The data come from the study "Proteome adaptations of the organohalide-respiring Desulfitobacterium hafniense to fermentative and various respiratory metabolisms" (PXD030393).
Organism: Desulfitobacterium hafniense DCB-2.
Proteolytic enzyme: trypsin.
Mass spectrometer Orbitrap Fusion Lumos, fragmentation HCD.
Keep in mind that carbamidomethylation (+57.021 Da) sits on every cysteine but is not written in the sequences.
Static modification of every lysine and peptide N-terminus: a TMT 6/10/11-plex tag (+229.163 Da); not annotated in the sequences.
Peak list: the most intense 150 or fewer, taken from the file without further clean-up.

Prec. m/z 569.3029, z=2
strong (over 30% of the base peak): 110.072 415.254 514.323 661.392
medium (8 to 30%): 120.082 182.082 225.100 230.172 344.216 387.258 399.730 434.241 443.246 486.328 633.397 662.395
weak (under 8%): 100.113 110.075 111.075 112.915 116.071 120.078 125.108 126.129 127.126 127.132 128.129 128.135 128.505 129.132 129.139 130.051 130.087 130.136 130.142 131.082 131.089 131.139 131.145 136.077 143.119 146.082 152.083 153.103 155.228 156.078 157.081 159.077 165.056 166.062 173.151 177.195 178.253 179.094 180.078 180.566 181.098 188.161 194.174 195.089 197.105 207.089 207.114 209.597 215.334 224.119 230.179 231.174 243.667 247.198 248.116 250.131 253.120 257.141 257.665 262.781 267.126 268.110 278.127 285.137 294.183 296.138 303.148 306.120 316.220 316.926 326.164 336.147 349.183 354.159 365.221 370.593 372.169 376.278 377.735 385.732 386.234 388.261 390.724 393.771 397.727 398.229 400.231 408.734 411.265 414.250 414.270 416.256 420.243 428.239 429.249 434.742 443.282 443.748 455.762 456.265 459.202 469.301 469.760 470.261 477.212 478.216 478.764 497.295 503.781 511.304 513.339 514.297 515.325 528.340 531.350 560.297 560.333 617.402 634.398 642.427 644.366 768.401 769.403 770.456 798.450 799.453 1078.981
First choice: NAVFHSAY
Confidence: 0.99
Lower-ranked matches: none in contention
Modified residues: only the fixed ones
Chemical formula: C50[13C]4H77N12[15N]O14
Monoisotopic mass: 1136.5817 Da
Cleavages seen: 7 of 7
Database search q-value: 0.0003
Protein: Cytidine deaminase (Dhaf_4276, B8FUL1)
Protein positions: 66-73
Precursor neutral mass: 1136.591 Da
Assignments:
* 110.072 = imm(H)
* 111.075 = imm(H) 13C
* 120.082 = imm(F)
* 126.129 = reporter
* 127.126 = reporter
* 127.132 = reporter
* 128.129 = reporter
* 128.135 = reporter
* 129.132 = reporter
* 129.139 = reporter
* 130.136 = reporter
* 130.142 = reporter
* 131.082 = internal SA-CO
* 131.139 = reporter
* 131.145 = reporter
* 136.077 = imm(Y)
* 159.077 = internal SA
* 182.082 = y1
* 197.105 = internal HS-CO
* 207.089 = internal HS-H2O
* 225.100 = internal HS
* 230.172 = tag ion
* 231.174 = tag ion 13C
* 253.120 = y2
* 257.141 = internal FH-CO
* 278.127 = internal HSA-H2O
* 285.137 = internal FH
* 296.138 = internal HSA
* 316.220 = a1
* 344.216 = b1
* 354.159 = internal FHS-H2O
* 372.169 = internal FHS
* 387.258 = a2
* 388.261 = a2 13C
* 390.724 = b5-H2O²⁺
* 399.730 = b5²⁺
* 400.231 = b5²⁺ 13C
* 415.254 = b2
* 416.256 = b2 13C
* 434.241 = b6-H2O²⁺
* 434.742 = b6-H2O²⁺ 13C
* 443.246 = b6²⁺
* 443.748 = b6²⁺ 13C
* 459.202 = y4-H2O
* 469.760 = b7-H2O²⁺
* 470.261 = b7-H2O²⁺ 13C
* 477.212 = y4
* 478.216 = y4 13C
* 478.764 = b7²⁺
* 486.328 = a3
* 497.295 = b3-NH3
* 514.323 = b3
* 515.325 = b3 13C
* 560.297 = parent-H2O²⁺
* 633.397 = a4
* 634.398 = a4 13C
* 644.366 = b4-NH3
* 661.392 = b4
* 662.395 = b4 13C
* 770.456 = a5
* 798.450 = b5
* 799.453 = b5 13C